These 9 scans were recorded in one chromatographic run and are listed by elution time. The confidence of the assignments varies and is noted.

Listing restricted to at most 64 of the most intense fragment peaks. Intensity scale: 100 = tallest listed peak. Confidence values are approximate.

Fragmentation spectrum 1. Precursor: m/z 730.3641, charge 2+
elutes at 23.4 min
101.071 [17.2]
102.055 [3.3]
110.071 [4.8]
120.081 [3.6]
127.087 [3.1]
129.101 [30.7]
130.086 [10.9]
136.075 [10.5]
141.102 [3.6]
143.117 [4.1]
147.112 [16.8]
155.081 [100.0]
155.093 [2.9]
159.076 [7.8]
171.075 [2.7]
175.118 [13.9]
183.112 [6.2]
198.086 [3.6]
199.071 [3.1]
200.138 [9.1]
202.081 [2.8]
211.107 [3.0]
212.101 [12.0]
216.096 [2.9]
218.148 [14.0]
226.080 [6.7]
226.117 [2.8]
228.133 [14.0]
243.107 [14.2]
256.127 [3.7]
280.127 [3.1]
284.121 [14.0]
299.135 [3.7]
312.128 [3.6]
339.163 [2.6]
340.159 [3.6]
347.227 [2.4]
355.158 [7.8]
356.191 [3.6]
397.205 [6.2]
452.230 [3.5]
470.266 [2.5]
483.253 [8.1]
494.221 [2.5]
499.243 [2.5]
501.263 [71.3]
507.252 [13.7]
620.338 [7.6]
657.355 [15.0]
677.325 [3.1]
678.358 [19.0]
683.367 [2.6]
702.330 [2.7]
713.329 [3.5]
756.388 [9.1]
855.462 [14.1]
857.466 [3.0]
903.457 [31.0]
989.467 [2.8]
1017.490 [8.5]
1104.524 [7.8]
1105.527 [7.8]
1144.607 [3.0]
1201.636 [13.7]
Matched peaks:
ion	m/z
y1 +K	147.11
y3 +TV	347.23
y4 +C[+57.0215]	507.25
y5 +I	620.34
y7 +PE[+57.0215]	903.46
y7^2	452.23
y8 +N	1017.49
y9 +S	1104.52
b2 +IN	228.13
b3 +Q	356.19
y1-H2O	129.10
y1-NH3	130.09
b2-NH3	211.11
b3-NH3	339.16
a2	200.14
internal SNP	299.14
internal PE[+57.0215]I	397.21
imm Q	101.07
y9 13C	1105.53
Sequence: INQSNPE[+57.0215]IC[+57.0215]TVK
Probability correct: 75%

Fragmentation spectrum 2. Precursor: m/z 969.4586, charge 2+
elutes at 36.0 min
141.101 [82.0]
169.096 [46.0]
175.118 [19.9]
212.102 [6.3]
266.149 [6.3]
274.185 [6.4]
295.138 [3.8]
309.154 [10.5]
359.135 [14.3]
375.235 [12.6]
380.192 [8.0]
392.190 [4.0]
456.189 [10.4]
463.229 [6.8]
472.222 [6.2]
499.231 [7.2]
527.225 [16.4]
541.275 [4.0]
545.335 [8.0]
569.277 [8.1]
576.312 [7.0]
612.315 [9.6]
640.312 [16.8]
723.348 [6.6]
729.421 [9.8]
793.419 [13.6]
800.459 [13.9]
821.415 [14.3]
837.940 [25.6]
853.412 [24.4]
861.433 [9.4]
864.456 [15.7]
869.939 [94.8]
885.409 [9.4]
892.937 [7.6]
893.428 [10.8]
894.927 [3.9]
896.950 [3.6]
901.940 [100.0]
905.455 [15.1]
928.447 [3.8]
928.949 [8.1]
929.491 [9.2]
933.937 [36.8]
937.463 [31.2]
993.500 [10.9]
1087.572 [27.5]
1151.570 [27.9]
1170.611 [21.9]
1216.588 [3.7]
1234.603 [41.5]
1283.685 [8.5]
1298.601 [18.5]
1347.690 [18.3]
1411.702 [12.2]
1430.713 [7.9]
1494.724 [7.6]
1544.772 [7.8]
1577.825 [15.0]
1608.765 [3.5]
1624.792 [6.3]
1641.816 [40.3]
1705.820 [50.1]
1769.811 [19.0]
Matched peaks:
ion	m/z
y1 +R	175.12
y2 +V	274.19
y3 +T	375.24
y7	793.42
y8 +A	864.46
y9 +E	993.50
y11 +GT	1151.57
y16	1769.81
y16^2	885.41
y17^2 +P	933.94
b2 +AP	169.10
b3 +P	266.15
b4 +N	380.19
y7-CH4SO	729.42
y8-CH4SO	800.46
y11-CH4SO	1087.57
y14-CH4SO	1494.72
y15-CH4SO	1608.77
y16-CH4SO	1705.82
y16-CH4SO^2	853.41
y17-CH4SO^2	901.94
a2	141.10
internal PPN	309.15
Sequence: APPNMIM[+31.9898]GTEAGTM[+15.9949]LTVR
Probability correct: 80%
Other contenders: APPNM[+31.9898]IMGTEAGTM[+15.9949]LTVR, 10%

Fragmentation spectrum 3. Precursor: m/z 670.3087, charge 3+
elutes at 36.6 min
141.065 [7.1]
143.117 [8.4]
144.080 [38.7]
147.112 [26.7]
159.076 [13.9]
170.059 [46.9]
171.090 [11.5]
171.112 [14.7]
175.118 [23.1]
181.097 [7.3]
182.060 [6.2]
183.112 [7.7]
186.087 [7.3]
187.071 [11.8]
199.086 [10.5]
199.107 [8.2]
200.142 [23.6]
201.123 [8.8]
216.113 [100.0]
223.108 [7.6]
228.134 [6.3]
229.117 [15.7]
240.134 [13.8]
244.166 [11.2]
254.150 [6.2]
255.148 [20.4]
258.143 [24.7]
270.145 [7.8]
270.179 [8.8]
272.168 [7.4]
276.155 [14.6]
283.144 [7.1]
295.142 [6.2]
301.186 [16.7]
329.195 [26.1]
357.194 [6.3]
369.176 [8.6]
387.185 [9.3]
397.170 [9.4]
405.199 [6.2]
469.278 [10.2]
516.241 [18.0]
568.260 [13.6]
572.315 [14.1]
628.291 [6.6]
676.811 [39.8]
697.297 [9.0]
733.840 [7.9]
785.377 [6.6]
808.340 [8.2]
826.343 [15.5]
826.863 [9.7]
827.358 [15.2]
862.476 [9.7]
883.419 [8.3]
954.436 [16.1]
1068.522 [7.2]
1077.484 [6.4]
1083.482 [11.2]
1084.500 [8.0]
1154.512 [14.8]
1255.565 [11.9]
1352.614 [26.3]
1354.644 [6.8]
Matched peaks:
ion	m/z
y1 +K	147.11
y2 +E	276.16
y3 +E	405.20
y4 +Y	568.26
y5 +E	697.30
y6 +E	826.34
y7 +K	954.44
y8 +E	1083.48
y9 +A	1154.51
y10 +T	1255.57
y10^2	628.29
y11 +P	1352.61
y11^2	676.81
y12^2 +N	733.84
y14^2 +DA	826.86
y15^2 +L	883.42
b2 +[+57.0215]-WL	357.19
y2-H2O	258.14
y3-H2O	387.19
y6-H2O	808.34
a1	216.11
a2	329.20
internal DA-CO	159.08
internal PT-CO	171.11
internal PT-H2O	181.10
internal AN	186.09
internal DA	187.07
internal PT	199.11
internal LD-CO	201.12
internal LD	229.12
internal PTA	270.15
y14^2 13C	827.36
Sequence: [+57.0215]-WLDANPTAEKEEYEEK
Probability correct: 75%
Other contenders: WLD[+57.0215]ANPTAEKEEYEEK, 5%

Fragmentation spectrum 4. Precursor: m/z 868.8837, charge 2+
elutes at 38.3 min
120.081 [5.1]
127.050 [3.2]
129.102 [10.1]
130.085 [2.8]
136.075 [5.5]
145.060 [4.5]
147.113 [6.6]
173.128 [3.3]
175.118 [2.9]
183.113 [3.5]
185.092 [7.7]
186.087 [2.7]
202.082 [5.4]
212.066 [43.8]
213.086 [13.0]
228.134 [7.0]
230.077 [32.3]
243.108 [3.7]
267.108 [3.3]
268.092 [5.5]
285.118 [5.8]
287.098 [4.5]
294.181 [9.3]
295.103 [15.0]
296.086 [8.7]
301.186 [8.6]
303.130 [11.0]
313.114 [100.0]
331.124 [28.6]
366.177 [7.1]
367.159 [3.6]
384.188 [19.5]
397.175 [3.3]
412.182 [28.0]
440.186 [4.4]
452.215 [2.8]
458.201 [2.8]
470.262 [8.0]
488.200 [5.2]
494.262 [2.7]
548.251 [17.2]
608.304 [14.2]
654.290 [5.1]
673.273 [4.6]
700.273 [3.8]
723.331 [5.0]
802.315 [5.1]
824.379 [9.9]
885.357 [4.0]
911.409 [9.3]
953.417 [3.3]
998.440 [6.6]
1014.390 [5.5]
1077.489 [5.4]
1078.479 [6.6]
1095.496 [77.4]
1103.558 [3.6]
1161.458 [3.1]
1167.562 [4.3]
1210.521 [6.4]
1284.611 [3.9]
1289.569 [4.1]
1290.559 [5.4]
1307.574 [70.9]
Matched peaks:
ion	m/z
y1 +K	147.11
y2 +F	294.18
y4 +AE	494.26
y5 +N	608.30
y6 +D	723.33
y7 +T	824.38
y8 +S	911.41
y9 +S	998.44
y10 +P	1095.50
y10^2	548.25
y11 +D	1210.52
y12 +P	1307.57
y12^2	654.29
b2 +[+57.0215]-DG	230.08
b3 +T	331.12
y1-H2O	129.10
y1-NH3	130.09
y10-H2O	1077.49
y12-H2O	1289.57
b2-H2O	212.07
b3-H2O	313.11
b4-H2O	412.18
a1	145.06
a2	202.08
a3	303.13
internal PS	185.09
internal NA	186.09
internal PD	213.09
internal PSSTD	488.20
imm F	120.08
Sequence: [+57.0215]-DGTVPDPSSTDNAEFK
Probability correct: 50%
Other contenders: D[+57.0215]GTVPDPSSTDNAEFK, 20%

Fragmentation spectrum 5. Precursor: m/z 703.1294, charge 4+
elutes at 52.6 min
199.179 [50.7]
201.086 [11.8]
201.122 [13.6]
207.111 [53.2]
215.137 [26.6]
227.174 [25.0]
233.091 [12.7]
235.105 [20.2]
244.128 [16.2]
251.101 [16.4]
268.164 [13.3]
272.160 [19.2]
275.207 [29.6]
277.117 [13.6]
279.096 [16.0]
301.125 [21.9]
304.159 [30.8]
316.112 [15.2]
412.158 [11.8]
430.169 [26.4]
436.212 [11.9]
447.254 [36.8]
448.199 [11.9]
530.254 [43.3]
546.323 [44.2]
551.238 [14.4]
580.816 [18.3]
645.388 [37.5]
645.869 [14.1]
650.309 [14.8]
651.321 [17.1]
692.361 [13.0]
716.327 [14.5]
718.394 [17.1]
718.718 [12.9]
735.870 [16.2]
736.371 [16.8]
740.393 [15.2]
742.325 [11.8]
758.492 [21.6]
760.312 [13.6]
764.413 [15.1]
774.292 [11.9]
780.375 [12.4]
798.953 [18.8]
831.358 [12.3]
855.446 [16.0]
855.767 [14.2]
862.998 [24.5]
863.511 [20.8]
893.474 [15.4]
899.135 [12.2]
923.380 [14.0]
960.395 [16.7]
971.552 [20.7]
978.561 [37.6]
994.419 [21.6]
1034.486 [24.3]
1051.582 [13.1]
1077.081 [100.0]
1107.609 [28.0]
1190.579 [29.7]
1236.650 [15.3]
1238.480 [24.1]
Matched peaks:
ion	m/z
y2 +ER	304.16
y4 +PE	530.25
y6 +PL	740.39
y9 +PTI	1051.58
y13^2	798.95
y14^2 +K	863.00
y18^2	1077.08
y18^3	718.39
y22^3	899.14
b2 +IL	227.17
b12-H2O^2	735.87
a2	199.18
internal EYH-H2O	412.16
internal EYH	430.17
b12-H2O^2 13C	736.37
Sequence: ILEYHPDTDKYLIRPTIPLPEER via the M+1 peak
Probability correct: 90%
Modifications: none
Formula: C129H202N32O38
Order not shown by the fragments: E3-H5, P6-D9, Y11-R14, P15-I17, P18-L19, P20-E21, E22-R23

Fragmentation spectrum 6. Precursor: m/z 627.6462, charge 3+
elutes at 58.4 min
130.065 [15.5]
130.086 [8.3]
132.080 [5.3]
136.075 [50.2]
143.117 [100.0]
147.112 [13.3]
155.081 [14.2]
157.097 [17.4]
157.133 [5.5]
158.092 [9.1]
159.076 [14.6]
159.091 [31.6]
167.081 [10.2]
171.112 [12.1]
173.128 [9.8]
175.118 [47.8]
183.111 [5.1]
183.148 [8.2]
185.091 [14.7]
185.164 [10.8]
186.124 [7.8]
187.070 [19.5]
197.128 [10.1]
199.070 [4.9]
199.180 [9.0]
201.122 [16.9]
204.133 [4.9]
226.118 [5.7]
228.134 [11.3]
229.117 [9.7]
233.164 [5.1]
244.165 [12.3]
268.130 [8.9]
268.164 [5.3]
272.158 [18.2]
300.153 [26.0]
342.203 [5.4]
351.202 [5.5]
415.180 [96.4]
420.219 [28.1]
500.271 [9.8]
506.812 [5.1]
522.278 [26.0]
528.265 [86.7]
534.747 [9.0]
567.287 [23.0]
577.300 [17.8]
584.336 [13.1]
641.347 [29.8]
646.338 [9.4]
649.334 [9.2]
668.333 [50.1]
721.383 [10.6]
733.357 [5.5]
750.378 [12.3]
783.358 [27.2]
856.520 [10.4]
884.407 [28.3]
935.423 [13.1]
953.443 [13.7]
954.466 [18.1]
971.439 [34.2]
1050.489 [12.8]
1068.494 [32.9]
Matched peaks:
ion	m/z
y1 +R	175.12
y4 +SSA	420.22
y5 +F	567.29
y6 +T	668.33
y7 +D	783.36
y8 +T	884.41
y9 +S	971.44
y10 +P	1068.49
y10^2	534.75
b1 +[+57.0215]-I	171.11
b2 +E	300.15
b3 +D	415.18
b4 +L	528.27
b5 +L	641.35
y1-NH3	158.09
y10-H2O	1050.49
a1	143.12
a2	272.16
a4	500.27
internal PS-CO	157.10
internal SA	159.08
internal PS-H2O	167.08
internal PS	185.09
internal DL-CO	201.12
internal DL	229.12
internal DLL	342.20
Sequence: [+57.0215]-IEDLLATPSTDTFSSAR
Probability correct: 75%

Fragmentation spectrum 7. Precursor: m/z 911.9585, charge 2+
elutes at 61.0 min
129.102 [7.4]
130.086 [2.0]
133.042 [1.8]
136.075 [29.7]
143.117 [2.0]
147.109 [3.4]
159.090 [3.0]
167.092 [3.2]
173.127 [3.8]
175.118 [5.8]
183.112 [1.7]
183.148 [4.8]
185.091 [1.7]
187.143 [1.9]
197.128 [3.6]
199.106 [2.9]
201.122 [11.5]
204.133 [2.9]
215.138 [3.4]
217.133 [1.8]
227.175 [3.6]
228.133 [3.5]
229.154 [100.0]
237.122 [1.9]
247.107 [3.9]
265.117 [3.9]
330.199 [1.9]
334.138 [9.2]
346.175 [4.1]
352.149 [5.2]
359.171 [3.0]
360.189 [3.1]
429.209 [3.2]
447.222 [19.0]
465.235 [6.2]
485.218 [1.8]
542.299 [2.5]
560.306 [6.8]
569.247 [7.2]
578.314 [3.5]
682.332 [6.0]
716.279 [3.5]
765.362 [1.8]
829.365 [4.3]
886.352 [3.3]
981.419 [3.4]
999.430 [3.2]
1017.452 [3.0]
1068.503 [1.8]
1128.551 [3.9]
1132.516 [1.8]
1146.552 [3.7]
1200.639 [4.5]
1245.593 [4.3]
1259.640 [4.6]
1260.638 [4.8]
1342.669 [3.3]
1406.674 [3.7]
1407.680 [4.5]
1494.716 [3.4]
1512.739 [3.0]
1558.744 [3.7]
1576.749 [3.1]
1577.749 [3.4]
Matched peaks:
ion	m/z
y2 +PL	229.15
y3 +T	330.20
y10	1132.52
y11 +L	1245.59
b2 +IS	201.12
b4 +YT	465.24
b5 +I	578.31
b10	1146.55
b11 +L	1259.64
b12 +M[+15.9949]	1406.67
y10-CH4SO	1068.50
b2-H2O	183.11
b3-H2O	346.18
b4-H2O	447.22
b5-H2O	560.31
b10-H2O	1128.55
b12-CH4SO	1342.67
b14-H2O	1576.75
a2	173.13
internal TI-CO	187.14
internal TI-H2O	197.13
internal TP	199.11
internal TI	215.14
internal IL	227.18
internal YT-CO	237.12
internal YT-H2O	247.11
internal YT	265.12
internal SYT-H2O	334.14
internal SYT	352.15
internal SHLM[+15.9949]	485.22
imm C(cam)	133.04
imm Y	136.08
b11 13C	1260.64
b12 13C	1407.68
b14-H2O 13C	1577.75
Sequence: ISYTILC[+57.0215]ASHLM[+15.9949]STPL
Probability correct: 99%
Modifications: carbamidomethylation on C7 and oxidation on M12
Formula: C80H131N19O25S2
Precursor mass error: +1.1 ppm
Order not shown by the fragments: I1-S2, Y3-T4, C7-H10, P15-L16

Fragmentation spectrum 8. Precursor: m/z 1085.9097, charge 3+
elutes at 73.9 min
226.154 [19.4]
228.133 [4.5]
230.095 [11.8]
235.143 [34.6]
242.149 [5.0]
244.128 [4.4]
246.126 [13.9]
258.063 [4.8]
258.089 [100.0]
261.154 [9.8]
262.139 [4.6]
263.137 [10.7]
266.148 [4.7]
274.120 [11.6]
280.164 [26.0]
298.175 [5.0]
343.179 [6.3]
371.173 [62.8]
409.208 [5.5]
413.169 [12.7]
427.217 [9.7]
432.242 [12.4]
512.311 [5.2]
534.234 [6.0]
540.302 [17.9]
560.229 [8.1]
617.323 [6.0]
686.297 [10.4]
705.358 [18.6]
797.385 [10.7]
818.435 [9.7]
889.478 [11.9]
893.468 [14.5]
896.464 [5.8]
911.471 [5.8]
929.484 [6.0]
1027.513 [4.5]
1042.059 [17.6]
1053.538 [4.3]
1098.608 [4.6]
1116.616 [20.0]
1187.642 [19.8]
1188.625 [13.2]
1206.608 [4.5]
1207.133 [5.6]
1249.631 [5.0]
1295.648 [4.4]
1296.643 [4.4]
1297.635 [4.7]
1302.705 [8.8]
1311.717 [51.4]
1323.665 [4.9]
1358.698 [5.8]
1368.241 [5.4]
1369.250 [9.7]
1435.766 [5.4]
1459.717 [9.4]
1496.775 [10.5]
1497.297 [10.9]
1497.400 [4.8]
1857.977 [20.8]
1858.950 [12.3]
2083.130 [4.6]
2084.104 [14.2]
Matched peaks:
ion	m/z
y2 +DK	262.14
y4 +AV	432.24
y6 +C[+57.0215]I	705.36
y7 +I	818.44
y8 +A	889.48
y11 +GGL	1116.62
y12 +A	1187.64
y20	1857.98
y20^2	929.48
y22 +PK	2083.13
y22^2	1042.06
y23^2 +L	1098.61
y27^2	1311.72
y28^2 +I	1368.24
y30^2 +PC[+57.0215]	1496.78
b2 +YV	263.14
b30^2	1497.30
y2-H2O	244.13
y27-H2O^2	1302.71
a2	235.14
internal GGL	228.13
internal GIA	242.15
internal PLS-H2O	280.16
internal PLS	298.18
internal PC[+57.0215]I	371.17
internal PLSE	427.22
internal PLSEL	540.30
Sequence: YVPC[+57.0215]IPLSELPKPGSATSGIAGGLAIC[+57.0215]IAVDK via the M+1 peak
Probability correct: 90%
Modifications: carbamidomethylation on C4 and carbamidomethylation on C27
Formula: C145H240N36O44S2
Order not shown by the fragments: Y1-V2, P3-C4, P6-E9, P11-K12, P13-I20, G22-L24, C27-I28, A29-V30, D31-K32

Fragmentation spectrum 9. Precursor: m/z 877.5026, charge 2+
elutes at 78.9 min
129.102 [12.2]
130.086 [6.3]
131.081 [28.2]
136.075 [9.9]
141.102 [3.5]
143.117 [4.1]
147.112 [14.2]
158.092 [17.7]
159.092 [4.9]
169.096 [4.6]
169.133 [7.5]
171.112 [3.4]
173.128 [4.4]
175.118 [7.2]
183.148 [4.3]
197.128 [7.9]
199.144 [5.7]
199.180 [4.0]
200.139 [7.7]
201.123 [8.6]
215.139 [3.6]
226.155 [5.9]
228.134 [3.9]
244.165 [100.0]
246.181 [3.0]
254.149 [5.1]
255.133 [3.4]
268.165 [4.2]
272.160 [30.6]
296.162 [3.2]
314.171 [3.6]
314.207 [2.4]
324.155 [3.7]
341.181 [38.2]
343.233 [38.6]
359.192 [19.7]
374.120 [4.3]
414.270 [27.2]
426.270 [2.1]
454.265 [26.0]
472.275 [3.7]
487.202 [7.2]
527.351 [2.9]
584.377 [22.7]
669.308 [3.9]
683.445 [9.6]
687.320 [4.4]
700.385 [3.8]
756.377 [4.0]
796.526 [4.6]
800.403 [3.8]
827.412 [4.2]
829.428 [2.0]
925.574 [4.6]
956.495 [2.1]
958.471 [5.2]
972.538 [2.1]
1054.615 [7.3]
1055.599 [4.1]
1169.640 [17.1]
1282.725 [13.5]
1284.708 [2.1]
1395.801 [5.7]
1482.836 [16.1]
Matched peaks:
ion	m/z
y1 +K	147.11
y2 +V	246.18
y3 +P	343.23
y4 +A	414.27
y5 +L	527.35
y6 +G	584.38
y7 +V	683.45
y8 +L	796.53
y9 +E	925.57
y10 +E	1054.62
y11 +D	1169.64
y12 +L	1282.73
y13 +L	1395.80
y14 +S	1482.84
b2 +[+57.0215]-TL	272.16
b3 +S	359.19
b4 +L	472.28
b6 +LD	700.39
b7 +E	829.43
b8 +E	958.47
y1-H2O	129.10
y1-NH3	130.09
b2-H2O	254.15
b3-H2O	341.18
b4-H2O	454.27
a1	131.08
a2	244.17
internal AP-CO	141.10
internal GL-CO	143.12
internal AP	169.10
internal PV-CO	169.13
internal GL	171.11
internal LS-CO	173.13
internal PV	197.13
internal LS	201.12
internal APV	268.17
internal LSL	314.21
internal DEE	374.12
internal LDEE	487.20
Sequence: [+57.0215]-TLSLLDEELVGLAPVK
Probability correct: 70%

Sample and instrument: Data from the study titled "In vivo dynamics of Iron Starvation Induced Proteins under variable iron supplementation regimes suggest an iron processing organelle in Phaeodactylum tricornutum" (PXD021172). This sample is of Phaeodactylum tricornutum origin. Cells grown in Mf medium, then 3 days iron-deficient ± 1 µM Ga(III)-DFCH; sonication with digitonin, acetone precipitation, trypsin digestion, ZipTip desalting; nanoLC C18 50 cm, 2 h gradient, Q Exactive Plus, HCD Top20 DDA. Sample conditions: material: cells. The enzyme used for digestion was trypsin. Instrument of acquisition: Q Exactive Plus.